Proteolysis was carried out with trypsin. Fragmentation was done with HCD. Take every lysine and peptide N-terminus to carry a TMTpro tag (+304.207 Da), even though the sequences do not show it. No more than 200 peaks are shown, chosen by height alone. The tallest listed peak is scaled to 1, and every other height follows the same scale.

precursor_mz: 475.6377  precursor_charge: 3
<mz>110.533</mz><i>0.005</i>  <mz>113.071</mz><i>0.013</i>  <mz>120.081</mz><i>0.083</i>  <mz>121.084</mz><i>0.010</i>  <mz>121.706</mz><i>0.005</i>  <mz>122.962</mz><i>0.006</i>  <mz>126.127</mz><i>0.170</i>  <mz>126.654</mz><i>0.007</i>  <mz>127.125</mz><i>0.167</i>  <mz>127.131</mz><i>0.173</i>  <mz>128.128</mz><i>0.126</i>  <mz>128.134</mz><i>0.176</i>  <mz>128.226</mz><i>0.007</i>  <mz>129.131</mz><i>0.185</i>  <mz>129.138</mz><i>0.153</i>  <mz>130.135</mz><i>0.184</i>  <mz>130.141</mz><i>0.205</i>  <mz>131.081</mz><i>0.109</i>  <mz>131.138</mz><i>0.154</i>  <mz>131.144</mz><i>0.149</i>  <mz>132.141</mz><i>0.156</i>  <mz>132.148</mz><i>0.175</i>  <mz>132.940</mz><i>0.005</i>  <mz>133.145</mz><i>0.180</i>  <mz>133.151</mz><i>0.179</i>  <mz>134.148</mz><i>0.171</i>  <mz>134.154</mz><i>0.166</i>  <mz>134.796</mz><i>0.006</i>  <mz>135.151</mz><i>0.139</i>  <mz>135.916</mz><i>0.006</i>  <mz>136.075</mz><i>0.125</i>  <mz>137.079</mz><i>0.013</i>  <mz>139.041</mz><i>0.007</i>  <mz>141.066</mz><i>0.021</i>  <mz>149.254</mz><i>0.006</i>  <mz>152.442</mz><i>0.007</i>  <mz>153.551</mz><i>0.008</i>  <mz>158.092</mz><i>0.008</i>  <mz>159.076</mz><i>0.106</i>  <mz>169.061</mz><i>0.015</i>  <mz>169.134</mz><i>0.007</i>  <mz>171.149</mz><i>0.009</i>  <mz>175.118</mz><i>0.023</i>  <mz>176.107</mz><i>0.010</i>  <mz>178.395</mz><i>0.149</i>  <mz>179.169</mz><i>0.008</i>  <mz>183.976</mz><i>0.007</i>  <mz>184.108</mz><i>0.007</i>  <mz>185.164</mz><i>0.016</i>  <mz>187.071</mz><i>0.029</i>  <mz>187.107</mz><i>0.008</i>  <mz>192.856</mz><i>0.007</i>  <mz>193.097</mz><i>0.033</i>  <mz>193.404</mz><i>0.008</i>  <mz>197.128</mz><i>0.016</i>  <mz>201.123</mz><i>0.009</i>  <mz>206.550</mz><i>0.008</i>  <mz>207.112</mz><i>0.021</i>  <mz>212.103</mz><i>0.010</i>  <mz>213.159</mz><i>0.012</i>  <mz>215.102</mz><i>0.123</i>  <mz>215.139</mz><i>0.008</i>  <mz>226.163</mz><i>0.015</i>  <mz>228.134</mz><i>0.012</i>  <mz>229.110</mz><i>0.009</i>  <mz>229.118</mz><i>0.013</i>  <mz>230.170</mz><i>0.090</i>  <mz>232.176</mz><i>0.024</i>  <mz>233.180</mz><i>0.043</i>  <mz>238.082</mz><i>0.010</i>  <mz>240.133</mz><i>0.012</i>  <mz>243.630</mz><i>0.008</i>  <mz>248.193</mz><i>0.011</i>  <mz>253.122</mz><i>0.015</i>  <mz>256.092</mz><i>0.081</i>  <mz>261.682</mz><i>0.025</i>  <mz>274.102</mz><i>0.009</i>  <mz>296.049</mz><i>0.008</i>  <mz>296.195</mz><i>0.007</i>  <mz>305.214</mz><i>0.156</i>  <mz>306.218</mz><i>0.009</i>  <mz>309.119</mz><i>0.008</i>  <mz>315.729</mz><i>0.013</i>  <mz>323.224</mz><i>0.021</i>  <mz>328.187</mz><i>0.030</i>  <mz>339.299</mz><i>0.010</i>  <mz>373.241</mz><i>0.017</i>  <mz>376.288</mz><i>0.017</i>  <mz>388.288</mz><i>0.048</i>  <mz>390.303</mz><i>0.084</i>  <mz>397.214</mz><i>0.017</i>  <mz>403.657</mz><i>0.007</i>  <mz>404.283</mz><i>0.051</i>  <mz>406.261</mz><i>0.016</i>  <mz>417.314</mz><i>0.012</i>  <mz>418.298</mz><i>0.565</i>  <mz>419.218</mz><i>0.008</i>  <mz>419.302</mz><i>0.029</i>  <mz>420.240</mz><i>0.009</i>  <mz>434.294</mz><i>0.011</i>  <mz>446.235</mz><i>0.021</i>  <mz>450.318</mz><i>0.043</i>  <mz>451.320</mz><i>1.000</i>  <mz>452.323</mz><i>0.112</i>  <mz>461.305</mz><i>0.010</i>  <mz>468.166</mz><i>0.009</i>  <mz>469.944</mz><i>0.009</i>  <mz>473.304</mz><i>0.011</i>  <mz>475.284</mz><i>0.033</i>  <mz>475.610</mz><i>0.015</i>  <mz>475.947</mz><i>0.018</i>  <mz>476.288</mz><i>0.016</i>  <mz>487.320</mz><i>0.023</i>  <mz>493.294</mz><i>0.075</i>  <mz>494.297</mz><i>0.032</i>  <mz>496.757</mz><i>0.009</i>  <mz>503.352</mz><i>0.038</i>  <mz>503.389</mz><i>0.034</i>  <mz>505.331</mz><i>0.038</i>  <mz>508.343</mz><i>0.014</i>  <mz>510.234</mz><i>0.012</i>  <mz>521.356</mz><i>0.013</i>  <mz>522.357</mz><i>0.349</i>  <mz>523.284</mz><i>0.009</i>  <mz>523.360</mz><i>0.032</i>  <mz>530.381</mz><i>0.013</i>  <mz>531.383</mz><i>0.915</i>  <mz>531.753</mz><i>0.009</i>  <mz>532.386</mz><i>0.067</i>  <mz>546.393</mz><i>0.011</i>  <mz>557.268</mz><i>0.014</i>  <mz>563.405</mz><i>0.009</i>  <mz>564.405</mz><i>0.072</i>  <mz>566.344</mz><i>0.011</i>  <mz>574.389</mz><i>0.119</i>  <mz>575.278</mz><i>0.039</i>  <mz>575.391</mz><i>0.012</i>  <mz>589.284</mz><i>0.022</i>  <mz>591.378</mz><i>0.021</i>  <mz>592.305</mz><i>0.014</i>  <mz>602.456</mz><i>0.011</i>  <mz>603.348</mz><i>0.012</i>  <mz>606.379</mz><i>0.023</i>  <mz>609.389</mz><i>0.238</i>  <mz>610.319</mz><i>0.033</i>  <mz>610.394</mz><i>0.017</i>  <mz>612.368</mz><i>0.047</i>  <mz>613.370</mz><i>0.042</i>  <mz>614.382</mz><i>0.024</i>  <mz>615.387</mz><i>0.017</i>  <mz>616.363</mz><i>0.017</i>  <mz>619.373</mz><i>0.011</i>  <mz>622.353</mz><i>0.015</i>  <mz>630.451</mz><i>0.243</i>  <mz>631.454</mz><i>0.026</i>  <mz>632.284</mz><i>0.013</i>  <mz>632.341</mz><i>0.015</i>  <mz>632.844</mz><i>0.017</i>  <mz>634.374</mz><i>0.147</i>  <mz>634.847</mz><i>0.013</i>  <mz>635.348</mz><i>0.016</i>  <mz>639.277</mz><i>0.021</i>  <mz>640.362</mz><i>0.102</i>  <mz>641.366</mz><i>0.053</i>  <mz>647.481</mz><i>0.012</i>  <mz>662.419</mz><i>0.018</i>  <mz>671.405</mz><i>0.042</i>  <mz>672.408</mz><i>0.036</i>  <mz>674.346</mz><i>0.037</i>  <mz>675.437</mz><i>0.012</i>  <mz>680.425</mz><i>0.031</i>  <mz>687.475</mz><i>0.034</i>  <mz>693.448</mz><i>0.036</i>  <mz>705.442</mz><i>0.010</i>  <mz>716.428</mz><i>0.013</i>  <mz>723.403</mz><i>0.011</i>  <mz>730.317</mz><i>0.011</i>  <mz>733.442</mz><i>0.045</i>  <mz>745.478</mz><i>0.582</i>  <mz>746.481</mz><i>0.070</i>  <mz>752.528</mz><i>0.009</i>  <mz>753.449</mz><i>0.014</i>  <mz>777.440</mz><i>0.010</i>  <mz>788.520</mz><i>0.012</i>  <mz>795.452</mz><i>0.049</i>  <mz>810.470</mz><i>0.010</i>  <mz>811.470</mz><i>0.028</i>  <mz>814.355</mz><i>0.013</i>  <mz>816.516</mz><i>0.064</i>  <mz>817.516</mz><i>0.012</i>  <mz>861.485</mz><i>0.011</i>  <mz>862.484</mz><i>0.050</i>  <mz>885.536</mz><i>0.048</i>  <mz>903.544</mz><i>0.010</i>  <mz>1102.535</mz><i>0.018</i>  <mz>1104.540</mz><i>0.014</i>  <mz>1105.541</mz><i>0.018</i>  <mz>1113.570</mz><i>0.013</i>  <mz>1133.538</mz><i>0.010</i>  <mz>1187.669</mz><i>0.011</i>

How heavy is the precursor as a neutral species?
1423.891 Da, the result of (m/z minus 1.00728) times 3.

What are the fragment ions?
451.320,y1
226.163,y1++
522.357,y2
261.682,y2++
609.389,y3
680.425,y4
795.452,y5
418.298,b1
531.383,b2
630.451,b3
745.478,b4
816.516,b5
903.544,b6
434.294,y1-NH3
505.331,y2-NH3
591.378,y3-H2O
296.195,y3-H2O++
662.419,y4-H2O
777.440,y5-H2O
885.536,b6-H2O
390.303,a1
503.389,a2
602.456,a3
788.520,a5
131.081,internal-AS-CO
141.066,internal-AS-H2O
159.076,internal-AS
185.164,internal-LV-CO
187.071,internal-DA
187.107,internal-VD-CO
213.159,internal-LV
215.102,internal-VD
256.092,internal-DAS-H2O
274.102,internal-DAS
328.187,internal-LVD
305.214,tag ion
126.127,reporter ion
127.125,reporter ion
127.131,reporter ion
128.128,reporter ion
128.134,reporter ion
129.131,reporter ion
129.138,reporter ion
130.135,reporter ion
130.141,reporter ion
131.138,reporter ion
131.144,reporter ion
132.141,reporter ion
132.148,reporter ion
133.145,reporter ion
133.151,reporter ion
134.148,reporter ion
134.154,reporter ion
135.151,reporter ion
306.218,tag ion isotope
419.302,b1 isotope
452.323,y1 isotope
523.360,y2 isotope
532.386,b2 isotope
610.394,y3 isotope
631.454,b3 isotope
746.481,b4 isotope
817.516,b5 isotope

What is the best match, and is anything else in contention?
1) LLVDASAK 99%

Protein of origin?
Ribosome biogenesis protein ALB1 (ALB1, P47019), residues 109 to 116.

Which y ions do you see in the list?
y1, y2, y3, y4 and y5.

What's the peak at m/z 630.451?
Ion b3 is the peak at m/z 630.451: the first 3 residues (LLV), charge 1+.

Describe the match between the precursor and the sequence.
With a calculated m/z of 475.6371, the error comes to +1.2 ppm.